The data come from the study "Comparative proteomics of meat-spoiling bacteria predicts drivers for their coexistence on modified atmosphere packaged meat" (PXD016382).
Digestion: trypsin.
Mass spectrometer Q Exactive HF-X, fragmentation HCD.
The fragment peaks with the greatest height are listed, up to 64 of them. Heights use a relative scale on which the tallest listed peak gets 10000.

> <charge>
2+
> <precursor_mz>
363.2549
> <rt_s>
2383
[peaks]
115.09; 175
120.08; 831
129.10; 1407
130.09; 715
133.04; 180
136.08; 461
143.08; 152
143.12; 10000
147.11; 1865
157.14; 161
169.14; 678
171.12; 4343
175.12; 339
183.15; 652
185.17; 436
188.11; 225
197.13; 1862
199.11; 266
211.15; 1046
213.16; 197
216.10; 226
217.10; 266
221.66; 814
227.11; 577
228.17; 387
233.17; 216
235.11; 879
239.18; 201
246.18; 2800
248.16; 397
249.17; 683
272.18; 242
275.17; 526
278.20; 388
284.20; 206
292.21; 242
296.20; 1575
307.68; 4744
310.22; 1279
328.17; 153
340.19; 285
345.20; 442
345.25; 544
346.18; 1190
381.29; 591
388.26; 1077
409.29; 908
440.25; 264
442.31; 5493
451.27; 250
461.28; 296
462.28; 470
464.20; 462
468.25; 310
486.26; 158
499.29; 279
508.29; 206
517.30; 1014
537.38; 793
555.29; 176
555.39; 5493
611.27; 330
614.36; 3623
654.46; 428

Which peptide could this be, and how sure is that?
AVLPVVK 0.99

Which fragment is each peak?
129.10: y1-H2O, 130.09: y1-NH3, 143.12: a2, 147.11: y1, 169.14: PV-CO internal, 171.12: b2, 183.15: LP-CO internal, 185.17: VL-CO internal, 197.13: PV internal, 211.15: LP internal, 213.16: VL internal, 221.66: y4²⁺, 228.17: y2-H2O, 246.18: y2, 278.20: y5²⁺, 284.20: b3, 296.20: PVV internal, 310.22: VLP internal, 345.25: y3, 409.29: VLPV internal, 442.31: y4, 555.39: y5, 654.46: y6

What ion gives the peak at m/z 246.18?
The m/z 246.18 peak is y2, meaning the last 2 residues (VK), charge 1+.